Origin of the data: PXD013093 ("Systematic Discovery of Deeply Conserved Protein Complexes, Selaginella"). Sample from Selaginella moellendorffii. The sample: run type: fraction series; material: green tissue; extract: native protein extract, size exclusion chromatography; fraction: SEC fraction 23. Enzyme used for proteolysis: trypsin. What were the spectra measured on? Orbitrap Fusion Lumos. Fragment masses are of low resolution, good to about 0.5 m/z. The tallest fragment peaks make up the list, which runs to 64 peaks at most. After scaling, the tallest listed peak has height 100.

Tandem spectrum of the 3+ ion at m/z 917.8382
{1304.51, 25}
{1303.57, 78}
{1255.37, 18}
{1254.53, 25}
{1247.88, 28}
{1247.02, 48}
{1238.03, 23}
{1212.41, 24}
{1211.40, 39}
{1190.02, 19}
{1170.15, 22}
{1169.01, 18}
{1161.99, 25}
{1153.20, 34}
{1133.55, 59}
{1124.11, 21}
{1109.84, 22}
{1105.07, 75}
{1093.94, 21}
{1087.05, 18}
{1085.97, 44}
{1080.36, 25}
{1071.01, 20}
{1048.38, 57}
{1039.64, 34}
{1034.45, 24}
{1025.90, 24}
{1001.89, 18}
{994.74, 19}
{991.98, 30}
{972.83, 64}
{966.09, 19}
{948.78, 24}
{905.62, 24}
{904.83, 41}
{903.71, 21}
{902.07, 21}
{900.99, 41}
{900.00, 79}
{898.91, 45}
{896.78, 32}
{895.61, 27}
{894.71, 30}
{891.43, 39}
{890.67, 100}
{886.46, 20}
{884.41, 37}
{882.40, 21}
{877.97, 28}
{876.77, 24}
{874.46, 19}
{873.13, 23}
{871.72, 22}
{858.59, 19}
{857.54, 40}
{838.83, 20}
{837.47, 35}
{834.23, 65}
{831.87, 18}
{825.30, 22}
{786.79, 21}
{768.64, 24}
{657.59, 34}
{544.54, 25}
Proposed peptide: LMELGLEPHFLSEGLLDSLLNVAIK
How sure: 0.99
Mods: none
Calculated mass: 2750.4928 Da
Precursor error: -0.0 ppm
Explained peaks:
{1304.51, 25} [none]
{1303.57, 78} [b24^2+]
{1255.37, 18} [none]
{1254.53, 25} [y23^2+]
{1247.88, 28} [none]
{1247.02, 48} [b23^2+]
{1238.03, 23} [b23-18^2+ or y12-18]
{1212.41, 24} [none]
{1211.40, 39} [b22^2+]
{1190.02, 19} [y22^2+]
{1170.15, 22} [none]
{1169.01, 18} [none]
{1161.99, 25} [b21^2+]
{1153.20, 34} [none]
{1133.55, 59} [y21^2+]
{1124.11, 21} [none]
{1109.84, 22} [none]
{1105.07, 75} [y20^2+ or b20^2+]
{1093.94, 21} [none]
{1087.05, 18} [y10 iso1]
{1085.97, 44} [y10]
{1080.36, 25} [none]
{1071.01, 20} [none]
{1048.38, 57} [y19^2+ or b19^2+]
{1039.64, 34} [none]
{1034.45, 24} [none]
{1025.90, 24} [none]
{1001.89, 18} [none]
{994.74, 19} [none]
{991.98, 30} [b18^2+]
{972.83, 64} [y9]
{966.09, 19} [none]
{948.78, 24} [none]
{905.62, 24} [none]
{904.83, 41} [none]
{903.71, 21} [none]
{902.07, 21} [none]
{900.99, 41} [none]
{900.00, 79} [none]
{898.91, 45} [none]
{896.78, 32} [none]
{895.61, 27} [none]
{894.71, 30} [none]
{891.43, 39} [none]
{890.67, 100} [b16^2+]
{886.46, 20} [none]
{884.41, 37} [none]
{882.40, 21} [none]
{877.97, 28} [none]
{876.77, 24} [none]
{874.46, 19} [none]
{873.13, 23} [none]
{871.72, 22} [none]
{858.59, 19} [y8 iso1]
{857.54, 40} [y8]
{838.83, 20} [none]
{837.47, 35} [none]
{834.23, 65} [b15^2+]
{831.87, 18} [none]
{825.30, 22} [b15-18^2+]
{786.79, 21} [b7]
{768.64, 24} [b7-18 or b14-18^2+]
{657.59, 34} [y6 or b6]
{544.54, 25} [y5 or b5]